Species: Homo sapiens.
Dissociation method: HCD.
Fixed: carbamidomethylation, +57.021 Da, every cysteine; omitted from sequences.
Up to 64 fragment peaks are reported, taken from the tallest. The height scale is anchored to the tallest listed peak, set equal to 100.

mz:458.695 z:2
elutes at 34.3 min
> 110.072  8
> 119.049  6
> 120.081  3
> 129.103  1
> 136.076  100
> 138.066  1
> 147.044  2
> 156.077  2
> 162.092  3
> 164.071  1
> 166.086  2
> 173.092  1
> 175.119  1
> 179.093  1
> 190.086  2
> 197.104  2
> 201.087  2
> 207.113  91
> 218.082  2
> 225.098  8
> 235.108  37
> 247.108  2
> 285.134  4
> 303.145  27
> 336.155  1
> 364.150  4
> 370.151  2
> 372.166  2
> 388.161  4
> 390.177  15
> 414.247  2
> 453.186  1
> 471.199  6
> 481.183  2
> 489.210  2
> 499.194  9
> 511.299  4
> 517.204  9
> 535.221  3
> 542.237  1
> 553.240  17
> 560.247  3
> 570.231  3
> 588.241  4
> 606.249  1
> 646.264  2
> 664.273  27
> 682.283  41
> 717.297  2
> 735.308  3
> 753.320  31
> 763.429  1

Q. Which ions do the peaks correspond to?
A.
imm. H: 110.072
imm. F: 120.081
imm. Y: 136.076
y1: 166.086
int(AE-CO): 173.092
int(SH-CO): 197.104
int(AE): 201.087
a2: 207.113
int(SH): 225.098
b2: 235.108
y2-H2O: 285.134
y2: 303.145
a3: 336.155
b3: 364.150
int(YSH-H2O): 370.151
y3-H2O: 372.166
int(YSH): 388.161
y3: 390.177
int(EYSH): 517.204
y4: 553.240
y5-H2O: 664.273
y5: 682.283
y6-H2O: 735.308
y6: 753.320

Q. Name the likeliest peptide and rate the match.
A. YAEYSHF (confidence 0.99)

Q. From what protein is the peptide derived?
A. Angiopoietin-related protein 7 (ANGPTL7, O43827), residues 232 to 238.

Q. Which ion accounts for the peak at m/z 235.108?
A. m/z: 235.108 | Ion: b2 | Description: the first 2 residues (YA), charge 1+

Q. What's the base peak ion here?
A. The ion imm. Y gives the peak at m/z 136.076; it corresponds to the immonium ion of tyrosine.